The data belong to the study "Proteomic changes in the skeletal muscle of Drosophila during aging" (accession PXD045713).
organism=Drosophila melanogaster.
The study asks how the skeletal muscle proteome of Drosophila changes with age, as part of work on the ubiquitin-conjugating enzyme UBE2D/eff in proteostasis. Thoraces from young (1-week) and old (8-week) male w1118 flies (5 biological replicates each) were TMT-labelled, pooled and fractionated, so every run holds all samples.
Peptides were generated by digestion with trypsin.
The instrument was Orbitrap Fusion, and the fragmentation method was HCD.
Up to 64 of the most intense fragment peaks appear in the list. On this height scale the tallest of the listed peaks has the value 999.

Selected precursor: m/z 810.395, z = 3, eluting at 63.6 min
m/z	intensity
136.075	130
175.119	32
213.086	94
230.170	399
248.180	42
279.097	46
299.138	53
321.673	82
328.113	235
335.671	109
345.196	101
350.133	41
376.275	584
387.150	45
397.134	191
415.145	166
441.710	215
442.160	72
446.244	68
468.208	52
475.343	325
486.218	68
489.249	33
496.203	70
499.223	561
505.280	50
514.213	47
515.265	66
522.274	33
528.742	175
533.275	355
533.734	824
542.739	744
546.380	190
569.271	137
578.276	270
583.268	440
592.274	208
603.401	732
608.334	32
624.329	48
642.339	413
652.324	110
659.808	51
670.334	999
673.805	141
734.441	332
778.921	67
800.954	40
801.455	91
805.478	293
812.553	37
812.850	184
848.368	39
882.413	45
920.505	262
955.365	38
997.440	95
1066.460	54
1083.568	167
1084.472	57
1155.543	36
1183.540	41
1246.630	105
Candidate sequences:
1) (+229.16)-DTSHPDDSVYYDAMGAVK(+229.16) | 99%
PTMs: a TMT 6/10/11-plex tag on the N-terminus and a TMT 6/10/11-plex tag on K18
Theoretical neutral mass: 2428.1622 Da
Matched intensity: 86%
Backbone bonds with an ion: 16 of 17
Observed mass: 2428.163 Da
Order not shown by the fragments: P5-D6
Fragment annotation: 136.075 Y immonium | 213.086 int(PD) | 230.170 intact tag | 279.097 int(YD) | 328.113 int(PDD) | 335.671 b4 2+ | 345.196 b1 | 350.133 int(YDA) | 376.275 y1 | 415.145 int(PDDS) | 441.710 b6 2+ | 442.160 int(YYD) | 446.244 b2 | 475.343 y2 | 499.223 b7 2+ | 505.280 a3 | 514.213 int(PDDSV) | 515.265 b3-H2O | 533.275 b3 | 533.734 b8-H2O 2+ | 542.739 b8 2+ | 546.380 y3 | 583.268 b9-H2O 2+ | 592.274 b9 2+ | 603.401 y4 | 642.339 a4 | 652.324 b4-H2O | 670.334 b4 | 673.805 b10 2+ | 734.441 y5 | 805.478 y6 | 812.850 b12 2+ | 848.368 b13 2+ | 882.413 b6 | 920.505 y7 | 997.440 b7 | 1066.460 b8-H2O | 1083.568 y8 | 1084.472 b8 | 1155.543 a9 | 1183.540 b9 | 1246.630 y9